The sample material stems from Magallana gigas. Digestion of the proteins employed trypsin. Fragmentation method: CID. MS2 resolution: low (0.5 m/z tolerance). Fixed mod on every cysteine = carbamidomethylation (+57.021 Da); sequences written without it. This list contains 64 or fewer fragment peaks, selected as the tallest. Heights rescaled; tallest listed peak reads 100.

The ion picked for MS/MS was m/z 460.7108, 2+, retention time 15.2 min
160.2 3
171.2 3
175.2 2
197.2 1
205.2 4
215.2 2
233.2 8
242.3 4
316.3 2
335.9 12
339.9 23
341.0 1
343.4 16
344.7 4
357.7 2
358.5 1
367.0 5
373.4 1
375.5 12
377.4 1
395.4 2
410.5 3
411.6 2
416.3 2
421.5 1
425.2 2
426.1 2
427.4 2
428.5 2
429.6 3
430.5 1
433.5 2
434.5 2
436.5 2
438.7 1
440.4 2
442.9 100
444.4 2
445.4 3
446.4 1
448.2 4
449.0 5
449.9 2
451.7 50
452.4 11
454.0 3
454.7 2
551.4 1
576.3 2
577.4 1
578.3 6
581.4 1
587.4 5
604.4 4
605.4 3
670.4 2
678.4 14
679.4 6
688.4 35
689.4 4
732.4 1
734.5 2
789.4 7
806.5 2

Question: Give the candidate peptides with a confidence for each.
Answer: MTTEDPAR
Confidence in the match: fairly confident, 95%
Next best: none

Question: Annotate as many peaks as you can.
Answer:
451.7: precursor-H2O++
688.4: y6
343.4: y3
335.9: y6-H2O++
233.2: b2
789.4: y7
578.3: b5
587.4: y5
344.7: y6++
205.2: a2
689.4: y6 M+1
445.4: b4-H2O
670.4: y6-H2O
316.3: b3-H2O

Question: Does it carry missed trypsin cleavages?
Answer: The peptide contains none.

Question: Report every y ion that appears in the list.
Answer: y3, y5, y6 and y7.